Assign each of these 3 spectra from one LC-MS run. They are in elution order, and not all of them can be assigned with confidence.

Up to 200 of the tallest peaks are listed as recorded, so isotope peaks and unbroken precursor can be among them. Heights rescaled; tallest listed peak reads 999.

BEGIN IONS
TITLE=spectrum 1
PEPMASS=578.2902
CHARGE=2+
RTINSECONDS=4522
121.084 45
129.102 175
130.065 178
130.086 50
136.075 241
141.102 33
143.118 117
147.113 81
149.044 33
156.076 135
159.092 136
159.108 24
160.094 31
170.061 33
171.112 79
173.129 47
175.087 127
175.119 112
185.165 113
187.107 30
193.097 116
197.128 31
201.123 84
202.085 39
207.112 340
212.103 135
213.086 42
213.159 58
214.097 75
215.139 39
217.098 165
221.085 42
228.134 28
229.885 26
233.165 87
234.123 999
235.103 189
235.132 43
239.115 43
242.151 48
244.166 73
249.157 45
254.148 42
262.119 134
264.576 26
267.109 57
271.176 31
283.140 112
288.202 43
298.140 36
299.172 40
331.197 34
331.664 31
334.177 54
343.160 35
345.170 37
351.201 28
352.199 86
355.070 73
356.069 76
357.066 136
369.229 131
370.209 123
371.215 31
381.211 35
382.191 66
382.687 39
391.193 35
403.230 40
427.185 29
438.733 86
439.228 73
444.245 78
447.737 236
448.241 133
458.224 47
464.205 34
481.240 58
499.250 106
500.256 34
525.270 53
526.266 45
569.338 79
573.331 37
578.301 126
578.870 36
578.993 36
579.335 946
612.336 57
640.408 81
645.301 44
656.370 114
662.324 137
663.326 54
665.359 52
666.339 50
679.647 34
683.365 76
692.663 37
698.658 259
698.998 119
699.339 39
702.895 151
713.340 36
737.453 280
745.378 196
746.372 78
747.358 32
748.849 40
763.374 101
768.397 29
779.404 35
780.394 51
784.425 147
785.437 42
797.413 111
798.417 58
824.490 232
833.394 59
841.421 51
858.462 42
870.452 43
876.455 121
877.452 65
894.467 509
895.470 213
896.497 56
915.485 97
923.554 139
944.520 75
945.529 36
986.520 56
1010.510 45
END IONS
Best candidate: NFPNAIEHTL
Est. probability: 99%
Modifications: none
Theoretical neutral mass: 1154.5720 Da
Precursor error: -5.3 ppm
Matched intensity: 30%
Cleavage: one end was not made by the enzyme
Residues whose order the peaks leave open: N1-F2, H8-L10
Peak assignments: 215.139 y2-18, 234.123 a2, 262.119 b2, 283.140 internal-PNA, 299.172 internal-NAI, 352.199 y3-18, 370.209 y3, 371.215 y3 M+1, 438.733 y8-18(2+), 439.228 y8-17(2+), 447.737 y8(2+), 448.241 y8(2+) M+1, 481.240 y4-18, 499.250 y4, 500.256 y4 M+1, 525.270 internal-PNAIE, 612.336 y5, 662.324 internal-PNAIEH, 663.326 internal-PNAIEH M+1, 665.359 y6-18, 683.365 y6, 779.404 y7-18, 780.394 y7-17, 797.413 y7, 798.417 y7 M+1, 876.455 y8-18, 877.452 y8-18 M+1, 894.467 y8, 895.470 y8 M+1

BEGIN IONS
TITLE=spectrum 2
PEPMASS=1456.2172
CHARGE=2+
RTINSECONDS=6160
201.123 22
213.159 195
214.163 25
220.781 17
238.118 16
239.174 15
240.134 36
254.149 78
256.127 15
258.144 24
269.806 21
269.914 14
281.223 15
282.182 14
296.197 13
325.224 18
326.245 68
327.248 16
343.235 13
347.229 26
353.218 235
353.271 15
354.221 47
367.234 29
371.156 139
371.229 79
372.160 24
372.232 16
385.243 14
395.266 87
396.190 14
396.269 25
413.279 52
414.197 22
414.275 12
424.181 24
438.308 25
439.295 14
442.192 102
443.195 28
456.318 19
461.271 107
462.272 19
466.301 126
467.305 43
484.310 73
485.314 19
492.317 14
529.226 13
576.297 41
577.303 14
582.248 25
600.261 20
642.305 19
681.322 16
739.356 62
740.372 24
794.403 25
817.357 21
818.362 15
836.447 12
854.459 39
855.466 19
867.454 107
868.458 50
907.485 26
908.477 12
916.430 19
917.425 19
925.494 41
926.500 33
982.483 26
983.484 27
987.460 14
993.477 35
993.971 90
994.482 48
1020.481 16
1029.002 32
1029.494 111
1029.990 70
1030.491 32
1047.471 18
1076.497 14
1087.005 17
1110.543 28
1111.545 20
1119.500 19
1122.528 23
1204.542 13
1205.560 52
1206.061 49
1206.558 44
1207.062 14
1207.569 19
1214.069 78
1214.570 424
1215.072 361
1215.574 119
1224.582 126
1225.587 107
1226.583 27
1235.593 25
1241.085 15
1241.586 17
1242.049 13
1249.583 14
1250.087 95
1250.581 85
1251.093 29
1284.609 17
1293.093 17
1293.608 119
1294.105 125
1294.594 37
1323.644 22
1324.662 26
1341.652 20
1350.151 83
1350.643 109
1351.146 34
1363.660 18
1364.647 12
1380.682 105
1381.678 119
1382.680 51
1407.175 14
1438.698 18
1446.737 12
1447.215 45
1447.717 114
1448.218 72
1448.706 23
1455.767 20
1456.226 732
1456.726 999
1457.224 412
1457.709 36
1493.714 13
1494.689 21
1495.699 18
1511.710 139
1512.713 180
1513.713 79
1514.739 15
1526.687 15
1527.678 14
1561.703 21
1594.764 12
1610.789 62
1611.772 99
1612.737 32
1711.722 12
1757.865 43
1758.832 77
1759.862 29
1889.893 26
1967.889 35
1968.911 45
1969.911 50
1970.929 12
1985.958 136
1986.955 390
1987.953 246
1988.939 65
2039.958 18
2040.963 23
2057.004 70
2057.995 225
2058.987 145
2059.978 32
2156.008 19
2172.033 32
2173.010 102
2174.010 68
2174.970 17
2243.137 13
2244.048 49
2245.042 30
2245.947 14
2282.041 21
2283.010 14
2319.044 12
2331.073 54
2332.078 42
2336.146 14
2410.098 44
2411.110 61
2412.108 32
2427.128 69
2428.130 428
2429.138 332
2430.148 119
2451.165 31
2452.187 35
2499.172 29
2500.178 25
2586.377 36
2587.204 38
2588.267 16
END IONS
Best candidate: unidentified

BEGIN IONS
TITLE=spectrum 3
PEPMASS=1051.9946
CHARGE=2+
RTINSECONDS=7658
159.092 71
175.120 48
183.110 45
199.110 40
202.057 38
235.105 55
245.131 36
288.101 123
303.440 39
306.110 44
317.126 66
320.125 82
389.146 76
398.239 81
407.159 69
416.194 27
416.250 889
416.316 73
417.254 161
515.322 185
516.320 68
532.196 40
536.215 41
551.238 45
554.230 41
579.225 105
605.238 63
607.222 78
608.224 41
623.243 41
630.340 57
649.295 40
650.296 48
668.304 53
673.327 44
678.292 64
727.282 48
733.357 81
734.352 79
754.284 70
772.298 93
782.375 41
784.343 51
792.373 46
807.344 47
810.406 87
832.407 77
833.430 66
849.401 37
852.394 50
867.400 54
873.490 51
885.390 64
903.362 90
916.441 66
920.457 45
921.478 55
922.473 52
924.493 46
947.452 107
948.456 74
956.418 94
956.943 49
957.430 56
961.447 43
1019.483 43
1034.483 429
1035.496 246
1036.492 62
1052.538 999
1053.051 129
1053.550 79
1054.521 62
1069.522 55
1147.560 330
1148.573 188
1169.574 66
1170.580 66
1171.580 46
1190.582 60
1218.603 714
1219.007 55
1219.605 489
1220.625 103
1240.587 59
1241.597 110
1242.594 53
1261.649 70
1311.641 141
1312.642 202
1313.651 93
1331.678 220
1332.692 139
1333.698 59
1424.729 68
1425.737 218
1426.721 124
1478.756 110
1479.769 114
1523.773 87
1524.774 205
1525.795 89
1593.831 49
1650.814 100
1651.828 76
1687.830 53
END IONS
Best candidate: MSSFGDFIALSDVCDVPTAK
Est. probability: 99%
Modifications: none
Theoretical neutral mass: 2101.9700 Da
Precursor error: +2.2 ppm
Matched intensity: 46%
Residues whose order the peaks leave open: M1-S3, G5-D6, P17-K20
Peak assignments: 288.101 b3-18, 306.110 b3, 320.125 internal-FGD, 398.239 y4-18, 407.159 internal-SFGD, 416.250 y4, 417.254 y4 M+1, 515.322 y5, 607.222 b6-18, 608.224 b6-18 M+1, 630.340 y6, 733.357 y7, 754.284 b7-18, 772.298 b7, 832.407 y8, 885.390 b8, 947.452 y9, 948.456 y9 M+1, 956.418 b9, 1034.483 y10, 1069.522 b10, 1147.560 y11, 1218.603 y12, 1219.605 y12 M+1, 1331.678 y13, 1332.692 y13 M+1, 1333.698 y13 M+2, 1478.756 y14, 1479.769 y14 M+1, 1650.814 y16, 1651.828 y16 M+1

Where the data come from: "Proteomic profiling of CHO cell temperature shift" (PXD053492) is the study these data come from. Material from Cricetulus griseus was analysed. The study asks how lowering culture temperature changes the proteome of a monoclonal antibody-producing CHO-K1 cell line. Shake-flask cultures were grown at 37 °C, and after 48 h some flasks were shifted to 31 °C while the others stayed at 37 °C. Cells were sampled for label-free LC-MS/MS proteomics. enzyme=trypsin. Run on Orbitrap Eclipse, fragmented with HCD.